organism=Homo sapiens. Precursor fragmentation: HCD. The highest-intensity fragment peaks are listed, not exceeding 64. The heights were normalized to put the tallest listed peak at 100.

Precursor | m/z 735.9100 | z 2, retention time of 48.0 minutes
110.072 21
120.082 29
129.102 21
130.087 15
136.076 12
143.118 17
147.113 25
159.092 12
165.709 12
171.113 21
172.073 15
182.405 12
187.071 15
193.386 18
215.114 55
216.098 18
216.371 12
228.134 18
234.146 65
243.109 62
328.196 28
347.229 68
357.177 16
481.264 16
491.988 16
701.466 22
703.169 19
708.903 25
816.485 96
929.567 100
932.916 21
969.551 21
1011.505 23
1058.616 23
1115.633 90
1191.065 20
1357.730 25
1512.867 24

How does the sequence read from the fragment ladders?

The precursor's neutral mass is 1469.805 Da, given m/z 735.9100 and charge 2+.

In the y series, reading runs from the C-terminus and begins at water plus a proton (19.018):
y1 147.113: +128.095 = K
y2 234.146: +87.033 = S
y3 347.229: +113.083 = L/I
y? 816.485: +469.256 = a gap of unknown composition
y? 929.567: +113.082 = L/I
y? 1058.616: +129.049 = E
y? 1115.633: +57.017 = G
y? 1357.730: +242.097 = a mass that would fit N + Q
Interval from the last y ion to the full peptide (MH+): 113.08 = L/I

Reading from the N-terminal end, the b series starts at a proton (1.007):
b2 171.113: +170.106 = a mass that would fit A + V, or G + L/I
b3 228.134: +57.021 = G
b? 1011.505: +783.371 = a gap of unknown composition

Joining the ladders at b 171.113 and y 1357.730: 57.02 = G
Joining the ladders at b 228.134 and y 1115.633: 128.05 = a mass that would fit Q, or A + G
Joining the ladders at b 1011.505 and y 816.485: 356.17 = a gap of unknown composition
Joining the ladders at b 1011.505 and y 347.229: 113.09 = L/I

So far the sequence reads LGG<gap 128.05>GEL<gap 356.17>LLSK, with masses in place of the unread parts. Leu and Ile weigh the same, so both are written L.

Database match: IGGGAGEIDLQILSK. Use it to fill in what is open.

Gap 128.05 -> GA (128.059)
Gap 356.17 -> DLQ (356.170)
The whole peptide comes to 1469.809 Da, against 1469.805 measured.

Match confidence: near certain, 99%
Matched peaks: 929.567 [y8] | 816.485 [y7] | 1115.633 [y10] | 347.229 [y3] | 234.146 [y2] | 243.109 [internal GGGA] | 147.113 [y1] | 1357.730 [y14] | 1011.505 [b11] | 1058.616 [y9] | 171.113 [b2] | 129.102 [y1-H2O] | 228.134 [b3] | 143.118 [a2] | 357.177 [internal DLQ] | 172.073 [internal GGG] | 130.087 [y1-NH3] | 187.071 [internal GE]